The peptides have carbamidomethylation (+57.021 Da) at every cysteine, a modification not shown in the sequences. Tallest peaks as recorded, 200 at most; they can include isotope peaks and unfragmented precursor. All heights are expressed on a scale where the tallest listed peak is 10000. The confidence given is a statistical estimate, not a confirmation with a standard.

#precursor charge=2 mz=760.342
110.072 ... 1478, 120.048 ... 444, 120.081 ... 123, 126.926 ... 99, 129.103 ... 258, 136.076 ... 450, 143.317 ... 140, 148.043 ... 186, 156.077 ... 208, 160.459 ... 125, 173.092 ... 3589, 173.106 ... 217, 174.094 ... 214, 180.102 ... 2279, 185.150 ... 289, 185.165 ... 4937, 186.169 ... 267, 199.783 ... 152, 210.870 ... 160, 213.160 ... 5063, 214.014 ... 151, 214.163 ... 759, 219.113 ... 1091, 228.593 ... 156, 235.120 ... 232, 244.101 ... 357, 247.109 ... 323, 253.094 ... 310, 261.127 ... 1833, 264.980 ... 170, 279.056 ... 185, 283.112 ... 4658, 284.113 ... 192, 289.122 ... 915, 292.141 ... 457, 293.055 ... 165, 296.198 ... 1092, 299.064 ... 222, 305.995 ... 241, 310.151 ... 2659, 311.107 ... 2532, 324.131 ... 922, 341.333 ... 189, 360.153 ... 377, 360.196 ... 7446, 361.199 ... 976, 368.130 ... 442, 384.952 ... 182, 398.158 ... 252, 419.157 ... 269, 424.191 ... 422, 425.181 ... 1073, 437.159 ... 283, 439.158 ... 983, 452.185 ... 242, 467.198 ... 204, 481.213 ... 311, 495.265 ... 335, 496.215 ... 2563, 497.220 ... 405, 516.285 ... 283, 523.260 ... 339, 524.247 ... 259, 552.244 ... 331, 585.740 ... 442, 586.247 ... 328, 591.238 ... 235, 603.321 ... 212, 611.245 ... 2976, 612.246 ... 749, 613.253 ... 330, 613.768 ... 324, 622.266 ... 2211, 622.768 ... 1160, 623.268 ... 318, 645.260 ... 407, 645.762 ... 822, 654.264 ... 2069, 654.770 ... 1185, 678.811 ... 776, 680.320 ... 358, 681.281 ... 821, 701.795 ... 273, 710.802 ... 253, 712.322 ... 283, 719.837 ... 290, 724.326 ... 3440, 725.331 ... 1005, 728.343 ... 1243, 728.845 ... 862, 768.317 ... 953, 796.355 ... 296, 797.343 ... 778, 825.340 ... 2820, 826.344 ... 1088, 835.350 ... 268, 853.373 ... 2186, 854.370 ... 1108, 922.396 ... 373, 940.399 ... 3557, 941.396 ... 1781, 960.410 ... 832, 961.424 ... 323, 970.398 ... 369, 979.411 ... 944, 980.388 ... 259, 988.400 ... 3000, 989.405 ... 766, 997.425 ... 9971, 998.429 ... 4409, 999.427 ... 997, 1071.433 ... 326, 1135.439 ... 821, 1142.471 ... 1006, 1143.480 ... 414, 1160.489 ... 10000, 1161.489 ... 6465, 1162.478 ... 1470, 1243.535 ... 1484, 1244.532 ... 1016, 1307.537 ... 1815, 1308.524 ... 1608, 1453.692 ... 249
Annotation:
- y11, 1160.489
- y10, 997.425
- b3, 360.196
- y11 isotope, 1161.489
- b2, 213.160
- a2, 185.165
- internal-M[Oxidation]Y-CO, 283.112
- y10 isotope, 998.429
- y2, 173.092
- y9, 940.399
- y7, 724.326
- y6, 611.245
- y3, 310.151
- y5, 496.215
- internal-M[Oxidation]Y, 311.107
- y12-CH4SO^2+, 622.266
- y8, 853.373
- y12^2+, 654.264
- internal-LM[Oxidation], 261.127
- y12, 1307.537
- y9 isotope, 941.396
- imm(H), 110.072
- parent-CH4SO^2+, 728.343
- y12^2+ isotope, 654.770
- y12-CH4SO^2+ isotope, 622.768
- y8 isotope, 854.370
- b3-CH4SO, 296.198
- y4, 425.181
- y11-H2O, 1142.471
- y7 isotope, 725.331
- y10 2nd isotope, 999.427
- internal-DADH, 439.158
- b3 isotope, 361.199
- y10-H2O, 979.411
- internal-ADH, 324.131
- parent-CH4SO^2+ isotope, 728.845
- y13-CH4SO^2+, 678.811
- b2 isotope, 214.163
- y6 isotope, 612.246
- y3-H2O, 292.141
- imm(Y), 136.076
- internal-M[Oxidation]YG, 368.130
- internal-LM[Oxidation]Y, 424.191
- y11-H2O isotope, 1143.480
- y12-H2O^2+, 645.260
- y5 isotope, 497.220
- y9-H2O, 922.396
- b4, 523.260
- a4, 495.265
- y6 2nd isotope, 613.253
- y12-CH4SO^2+ 2nd isotope, 623.268
- internal-LM[Oxidation]YG, 481.213
- internal-DH, 253.094
- b7, 796.355
- b5-CH4SO, 516.285
- y13-H2O^2+, 701.795
- y8-H2O, 835.350
- a2 isotope, 186.169
- y13^2+, 710.802
- internal-HP, 235.120
- y2 isotope, 174.094
- internal-M[Oxidation]Y-CO isotope, 284.113
Possible peptides:
- VLM[Oxidation]YGSELDADHPG (confidence 99%)
Calculated monoisotopic mass: 1518.6661 Da
Matched intensity: 77%
Stretches of unproven order: P13-G14

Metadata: The sample originates from Homo sapiens. Spectra were acquired by HCD fragmentation.